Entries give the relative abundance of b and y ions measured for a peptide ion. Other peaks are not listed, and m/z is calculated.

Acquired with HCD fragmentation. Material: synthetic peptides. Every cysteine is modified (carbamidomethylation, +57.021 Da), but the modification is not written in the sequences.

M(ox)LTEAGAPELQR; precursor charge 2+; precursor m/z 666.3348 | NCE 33
mz:175.119 int:100 y_1
mz:261.127 int:23 b_2
mz:416.262 int:12 y_3
mz:545.304 int:59 y_4
mz:642.357 int:31 y_5
mz:713.394 int:21 y_6
mz:770.416 int:44 y_7
mz:841.453 int:43 y_8
mz:970.495 int:16 y_9
mz:1071.543 int:16 y_10

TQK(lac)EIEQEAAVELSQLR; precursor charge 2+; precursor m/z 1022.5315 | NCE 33
mz:175.119 int:21 y_1
mz:230.114 int:25 b_2
mz:288.203 int:7 y_2
mz:416.262 int:8 y_3
mz:430.230 int:53 b_3
mz:503.294 int:25 y_4
mz:559.272 int:36 b_4
mz:616.378 int:32 y_5
mz:672.356 int:8 b_5
mz:745.420 int:49 y_6
mz:801.399 int:4 b_6
mz:844.489 int:32 y_7
mz:915.526 int:46 y_8
mz:986.563 int:69 y_9
mz:1058.500 int:2 b_8
mz:1115.605 int:54 y_10
mz:1129.537 int:2 b_9
mz:1243.664 int:61 y_11
mz:1372.707 int:100 y_12
mz:1485.791 int:60 y_13
mz:1614.833 int:38 y_14
mz:1814.949 int:15 y_15

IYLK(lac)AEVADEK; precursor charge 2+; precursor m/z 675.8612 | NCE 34
mz:147.113 int:21 y_1
mz:276.155 int:29 y_2
mz:277.155 int:83 b_2
mz:390.239 int:5 b_3
mz:391.182 int:21 y_3
mz:462.219 int:33 y_4
mz:481.245 int:6 y_8^2+
mz:537.787 int:10 y_9^2+
mz:538.287 int:8 b_9^2+
mz:561.288 int:27 y_5
mz:690.330 int:28 y_6
mz:761.368 int:100 y_7
mz:961.484 int:75 y_8
mz:1074.568 int:79 y_9
mz:1075.567 int:38 b_9
mz:1237.631 int:17 y_10

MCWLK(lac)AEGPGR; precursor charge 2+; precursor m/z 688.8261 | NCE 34
mz:175.119 int:82 y_1
mz:386.215 int:59 y_4
mz:450.251 int:6 y_8^2+
mz:515.257 int:26 y_5
mz:586.294 int:81 y_6
mz:786.410 int:100 y_7
mz:899.495 int:86 y_8
mz:1085.574 int:92 y_9

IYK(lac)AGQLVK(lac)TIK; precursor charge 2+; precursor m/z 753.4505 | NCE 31
mz:147.113 int:28 y_1
mz:260.197 int:14 y_2
mz:277.155 int:15 b_2
mz:361.245 int:15 y_3
mz:367.198 int:3 b_6^2+
mz:477.271 int:64 b_3
mz:515.319 int:3 y_9^2+
mz:548.308 int:7 b_4
mz:561.361 int:19 y_4
mz:573.332 int:3 b_9^2+
mz:605.329 int:1 b_5
mz:615.377 int:14 y_10^2+
mz:660.429 int:16 y_5
mz:680.398 int:3 b_11^2+
mz:696.909 int:5 y_11^2+
mz:733.388 int:2 b_6
mz:773.513 int:18 y_6
mz:901.572 int:10 y_7
mz:945.540 int:6 b_8
mz:958.593 int:73 y_8
mz:1029.630 int:100 y_9
mz:1229.746 int:24 y_10
mz:1392.810 int:4 y_11

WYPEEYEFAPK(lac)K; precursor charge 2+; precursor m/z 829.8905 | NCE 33
mz:147.113 int:9 y_1
mz:347.229 int:11 y_2
mz:350.150 int:8 b_2
mz:444.282 int:100 y_3
mz:515.319 int:21 y_4
mz:655.319 int:8 y_10^2+
mz:662.387 int:12 y_5
mz:791.430 int:10 y_6
mz:954.493 int:15 y_7
mz:1083.536 int:12 y_8
mz:1212.578 int:13 y_9
mz:1309.631 int:16 y_10

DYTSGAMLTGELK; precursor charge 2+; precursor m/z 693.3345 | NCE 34
mz:147.113 int:19 y_1
mz:260.197 int:31 y_2
mz:279.098 int:71 b_2
mz:380.145 int:20 b_3
mz:389.239 int:7 y_3
mz:446.261 int:30 y_4
mz:547.309 int:55 y_5
mz:595.236 int:4 b_6
mz:660.393 int:46 y_6
mz:791.433 int:46 y_7
mz:862.470 int:33 y_8
mz:919.492 int:89 y_9
mz:1006.524 int:100 y_10
mz:1107.571 int:65 y_11

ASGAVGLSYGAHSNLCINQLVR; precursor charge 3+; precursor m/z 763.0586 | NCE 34
mz:159.076 int:14 b_2
mz:175.119 int:47 y_1
mz:216.098 int:62 b_3
mz:274.187 int:9 y_2
mz:287.135 int:70 b_4
mz:386.203 int:16 b_5
mz:387.271 int:9 y_3
mz:515.330 int:10 y_4
mz:629.373 int:22 y_5
mz:677.356 int:43 y_11^2+
mz:712.875 int:7 y_12^2+
mz:741.386 int:19 y_13^2+
mz:742.457 int:15 y_6
mz:773.359 int:9 b_16^2+
mz:822.917 int:39 y_14^2+
mz:866.433 int:50 y_15^2+
mz:902.488 int:36 y_7
mz:922.975 int:18 y_16^2+
mz:934.463 int:8 b_11
mz:951.486 int:100 y_17^2+
mz:1001.020 int:31 y_18^2+
mz:1015.572 int:19 y_8
mz:1065.050 int:6 y_20^2+
mz:1129.615 int:40 y_9
mz:1216.647 int:81 y_10
mz:1353.706 int:42 y_11
mz:1424.743 int:9 y_12
mz:1481.764 int:20 y_13
mz:1644.828 int:5 y_14
mz:1731.859 int:5 y_15